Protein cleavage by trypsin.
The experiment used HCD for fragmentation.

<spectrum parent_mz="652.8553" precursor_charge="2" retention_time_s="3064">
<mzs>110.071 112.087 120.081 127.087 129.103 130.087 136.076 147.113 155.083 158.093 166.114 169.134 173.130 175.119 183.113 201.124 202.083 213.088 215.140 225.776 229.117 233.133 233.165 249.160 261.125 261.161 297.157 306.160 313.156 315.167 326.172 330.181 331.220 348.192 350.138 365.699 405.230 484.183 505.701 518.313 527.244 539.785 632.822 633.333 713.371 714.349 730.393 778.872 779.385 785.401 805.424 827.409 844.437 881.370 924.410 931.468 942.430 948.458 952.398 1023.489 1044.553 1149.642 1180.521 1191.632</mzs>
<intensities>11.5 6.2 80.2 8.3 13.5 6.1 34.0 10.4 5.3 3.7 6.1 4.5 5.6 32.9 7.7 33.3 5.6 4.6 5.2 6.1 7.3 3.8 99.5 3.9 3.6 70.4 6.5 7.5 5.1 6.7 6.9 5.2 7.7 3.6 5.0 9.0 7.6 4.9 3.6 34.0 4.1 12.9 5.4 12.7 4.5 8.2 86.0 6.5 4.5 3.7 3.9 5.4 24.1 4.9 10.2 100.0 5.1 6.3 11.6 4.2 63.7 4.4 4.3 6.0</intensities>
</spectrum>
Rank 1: LFISNPDLVMR [99%]
Chemical formula: C59H97N15O16S
Precursor error: +0.2 ppm
Backbone bonds with an ion: 9 of 10
Neutral mass: 1303.696 Da
Stretches of unproven order: P6-D7
Assignments: immonium R-NH3 (112.087), immonium F (120.081), y1-NH3 (158.093), int IS-CO (173.130), y1 (175.119), int IS-H2O (183.113), int IS (201.124), int SN (202.083), int PD (213.088), int DL (229.117), a2 (233.165), b2 (261.161), int ISN-H2O (297.157), y2 (306.160), int ISN (315.167), int PDL (326.172), int FIS-H2O (330.181), int FIS (348.192), y6++ (365.699), y3 (405.230), y4 (518.313), y6-NH3 (713.371), y6 (730.393), y7-NH3 (827.409), y7 (844.437), y8 (931.468), y9 (1044.553), y10 (1191.632)